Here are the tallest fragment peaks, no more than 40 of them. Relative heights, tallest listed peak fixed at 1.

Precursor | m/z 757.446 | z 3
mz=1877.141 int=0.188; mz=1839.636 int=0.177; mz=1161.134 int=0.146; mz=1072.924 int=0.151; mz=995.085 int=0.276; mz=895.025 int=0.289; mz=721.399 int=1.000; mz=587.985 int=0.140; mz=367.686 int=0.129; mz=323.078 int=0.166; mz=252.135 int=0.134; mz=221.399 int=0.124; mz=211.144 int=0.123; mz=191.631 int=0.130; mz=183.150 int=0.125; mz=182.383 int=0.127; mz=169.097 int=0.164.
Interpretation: LPATVTVEGNKVVIKPYGTRK
Estimated probability: 60%
Neutral mass: 2269.316 Da
Assigned peaks:
721.399: y6
895.025: y16^2+
995.085: y18^2+ +TV
211.144: b2 +LP
183.150: a2
169.097: internal PA

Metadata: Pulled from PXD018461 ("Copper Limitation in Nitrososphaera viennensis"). This sample is of Nitrososphaera viennensis EN76 origin. The study examines how the soil ammonia-oxidizing archaeon Nitrososphaera viennensis responds to copper limitation induced by the chelator TETA. Transcriptomics compared copper-limited and copper-replete cultures. Proteomics covered only two copper-limited cultures harvested on day 13, with no control proteomes. Recorded for this sample: strain: EN76; material: cells; treatment: copper limitation (TETA chelator); time: 13 days; extract: TRIzol protein extract. The enzyme used for digestion was trypsin. Spectra from Q Exactive Plus. The software merged each recognised isotope cluster into one peak at charge 1.